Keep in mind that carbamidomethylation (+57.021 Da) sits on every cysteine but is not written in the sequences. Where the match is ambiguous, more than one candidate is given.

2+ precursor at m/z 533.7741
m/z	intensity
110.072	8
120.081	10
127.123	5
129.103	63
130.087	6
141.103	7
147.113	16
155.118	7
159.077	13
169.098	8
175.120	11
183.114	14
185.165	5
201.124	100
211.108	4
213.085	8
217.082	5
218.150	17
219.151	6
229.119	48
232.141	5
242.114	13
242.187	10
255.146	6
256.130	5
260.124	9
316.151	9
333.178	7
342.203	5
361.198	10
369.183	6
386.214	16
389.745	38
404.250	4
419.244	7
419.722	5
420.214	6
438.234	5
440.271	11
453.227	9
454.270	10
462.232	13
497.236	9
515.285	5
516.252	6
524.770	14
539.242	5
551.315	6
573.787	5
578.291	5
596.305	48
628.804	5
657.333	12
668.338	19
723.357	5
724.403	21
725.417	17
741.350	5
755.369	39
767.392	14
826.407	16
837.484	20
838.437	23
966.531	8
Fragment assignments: 147.113: y1, 404.250: y3, 551.315: y4, 767.392: y6, 838.437: y7, 419.722: y7(2+), 229.119: b2, 129.103: y1-H2O, 130.087: y1-NH3, 211.108: b2-H2O, 369.183: b4-H2O, 201.124: a2, 524.770: parent-H2O(2+), 120.081: immonium F
Top hit: EVASEFKEK (prob. 98%)
Monoisotopic mass: 1065.5342 Da | Error: -0.6 ppm | Intensity explained: 37% | Bonds covered: 5 of 8 | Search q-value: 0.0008 | From protein: Protein disulfide-isomerase A2 isoform X1 (pdia2, A0AC58HIL2) | Residues whose order the peaks leave open: E1-V2, S4-E5, K7-E8

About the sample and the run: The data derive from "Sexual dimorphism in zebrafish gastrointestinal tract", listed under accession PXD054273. The specimen is from Danio rerio. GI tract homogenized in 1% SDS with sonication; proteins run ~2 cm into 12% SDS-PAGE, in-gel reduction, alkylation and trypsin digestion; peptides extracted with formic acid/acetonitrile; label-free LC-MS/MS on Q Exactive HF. Experimental condition: material: gastrointestinal tract. The protease here was trypsin. Fragment spectra were generated by HCD and measured on Q Exactive HF.